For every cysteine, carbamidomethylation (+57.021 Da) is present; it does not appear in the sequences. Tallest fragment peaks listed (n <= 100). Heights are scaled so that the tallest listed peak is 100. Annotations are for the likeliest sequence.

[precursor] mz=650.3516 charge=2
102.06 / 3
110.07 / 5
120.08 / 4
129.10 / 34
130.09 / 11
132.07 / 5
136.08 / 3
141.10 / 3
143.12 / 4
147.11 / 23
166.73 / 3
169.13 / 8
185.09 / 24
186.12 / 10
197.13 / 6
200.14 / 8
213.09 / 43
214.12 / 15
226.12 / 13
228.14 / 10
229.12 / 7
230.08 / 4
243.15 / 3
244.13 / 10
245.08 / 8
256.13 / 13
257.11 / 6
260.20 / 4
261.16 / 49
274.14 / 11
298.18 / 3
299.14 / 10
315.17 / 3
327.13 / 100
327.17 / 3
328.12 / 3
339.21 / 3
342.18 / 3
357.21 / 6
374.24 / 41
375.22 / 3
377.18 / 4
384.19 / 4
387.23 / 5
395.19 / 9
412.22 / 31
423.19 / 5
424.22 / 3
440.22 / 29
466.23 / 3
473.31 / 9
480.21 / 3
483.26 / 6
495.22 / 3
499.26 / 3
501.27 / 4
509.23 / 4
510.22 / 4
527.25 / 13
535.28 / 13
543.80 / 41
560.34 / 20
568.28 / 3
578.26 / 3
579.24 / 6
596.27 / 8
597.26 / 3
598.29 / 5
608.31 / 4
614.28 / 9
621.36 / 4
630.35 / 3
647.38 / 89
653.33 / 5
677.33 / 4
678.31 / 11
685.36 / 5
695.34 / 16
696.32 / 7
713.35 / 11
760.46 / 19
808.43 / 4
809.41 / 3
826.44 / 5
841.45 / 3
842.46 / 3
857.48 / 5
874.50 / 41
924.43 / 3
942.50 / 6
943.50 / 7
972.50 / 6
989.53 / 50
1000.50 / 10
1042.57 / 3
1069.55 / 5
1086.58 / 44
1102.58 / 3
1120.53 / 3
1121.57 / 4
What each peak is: 129.10 (y1-H2O), 130.09 (y1-NH3), 147.11 (y1), 185.09 (internal-PD-CO), 186.12 (a2), 200.14 (internal-NI-CO), 213.09 (internal-PD), 214.12 (b2), 228.14 (internal-NI), 230.08 (internal-DN), 243.15 (y2-H2O), 244.13 (y2-NH3), 256.13 (internal-SSV-H2O), 261.16 (y2), 274.14 (internal-SSV), 315.17 (internal-NIS), 327.13 (internal-PDN), 357.21 (y3-NH3), 374.24 (y3), 387.23 (internal-ISSV), 440.22 (internal-LPDN), 473.31 (y4), 527.25 (internal-PDNIS), 535.28 (y10-NH3++), 543.80 (y10++), 560.34 (y5), 614.28 (internal-PDNISS), 630.35 (y6-NH3), 647.38 (y6), 653.33 (b6), 760.46 (y7), 857.48 (y8-NH3), 874.50 (y8), 972.50 (y9-NH3), 989.53 (y9), 1069.55 (y10-NH3), 1086.58 (y10)
Proposed peptide: [Carbamyl]-GLPDNISSVLNK
Assignment confidence: 99%
Close rivals: -
Modified residues: carbamylation on the N-terminus; Mass error: +4.3 ppm; Intensity explained: 71%; Protein match: UTP--glucose-1-phosphate uridylyltransferase (UGP2, Q16851); Residues: 96-107; Protein's organism: Homo sapiens; Observed mass: 1298.689 Da; Order not shown by the fragments: G1-L2

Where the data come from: Source species: Homo sapiens. The proteins had been digested by trypsin. Fragmentation method: HCD.